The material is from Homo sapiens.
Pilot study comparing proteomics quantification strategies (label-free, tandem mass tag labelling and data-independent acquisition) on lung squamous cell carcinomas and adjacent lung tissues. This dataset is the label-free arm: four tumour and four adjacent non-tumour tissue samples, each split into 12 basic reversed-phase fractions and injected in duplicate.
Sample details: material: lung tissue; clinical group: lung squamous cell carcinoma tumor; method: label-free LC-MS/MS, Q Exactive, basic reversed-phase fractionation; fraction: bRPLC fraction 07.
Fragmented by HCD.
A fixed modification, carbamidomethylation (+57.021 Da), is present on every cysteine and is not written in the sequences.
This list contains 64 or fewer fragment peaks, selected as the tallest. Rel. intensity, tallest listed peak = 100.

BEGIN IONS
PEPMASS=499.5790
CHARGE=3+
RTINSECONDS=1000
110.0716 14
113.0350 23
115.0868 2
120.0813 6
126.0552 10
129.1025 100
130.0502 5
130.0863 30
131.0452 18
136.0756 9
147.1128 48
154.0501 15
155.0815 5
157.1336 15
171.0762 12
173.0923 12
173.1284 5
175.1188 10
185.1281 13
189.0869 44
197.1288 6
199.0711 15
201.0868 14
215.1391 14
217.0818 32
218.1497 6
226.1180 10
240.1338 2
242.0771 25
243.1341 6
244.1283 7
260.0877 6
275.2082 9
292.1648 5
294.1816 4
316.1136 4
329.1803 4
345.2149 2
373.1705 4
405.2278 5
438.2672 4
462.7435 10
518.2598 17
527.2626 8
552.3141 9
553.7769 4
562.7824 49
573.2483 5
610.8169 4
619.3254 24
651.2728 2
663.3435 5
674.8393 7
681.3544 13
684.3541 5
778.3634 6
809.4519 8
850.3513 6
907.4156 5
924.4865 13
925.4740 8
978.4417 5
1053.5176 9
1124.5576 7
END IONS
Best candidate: (carb)-SELAEDKENYKK (confident)
Chemical formula: C63H101N17O25 | Share of listed intensity explained: 67% | Bond coverage: 11 of 11 | From protein: Heat shock protein HSP 90-beta (HSP90AB1, P08238) | Organism: Homo sapiens | Observed mass: 1495.715 Da | Order not fixed by the main ion series: none
Explained peaks: 129.1025 y(1)-18 | 130.0863 y(1)-17 | 131.0452 b(1) | 136.0756 imm Y | 147.1128 y(1) | 157.1336 int(LA-28) | 173.0923 int(AE-28) | 185.1281 int(LA) | 201.0868 int(AE) | 215.1391 int(EL-28) | 242.0771 b(2)-18 | 243.1341 int(EL) | 244.1283 int(DK) | 260.0877 b(2) | 275.2082 y(2) | 292.1648 int(YK) | 316.1136 int(AED) | 373.1705 b(3) | 405.2278 y(6)^2+ | 438.2672 y(3) | 462.7435 y(7)^2+ | 518.2598 y(8)-18^2+ | 527.2626 y(8)^2+ | 552.3141 y(4) | 553.7769 y(9)-18^2+ | 562.7824 y(9)^2+ | 573.2483 b(5) | 610.8169 y(10)-17^2+ | 619.3254 y(10)^2+ | 663.3435 y(5)-18 | 674.8393 y(11)-18^2+ | 681.3544 y(5) | 809.4519 y(6) | 924.4865 y(7) | 1053.5176 y(8) | 1124.5576 y(9)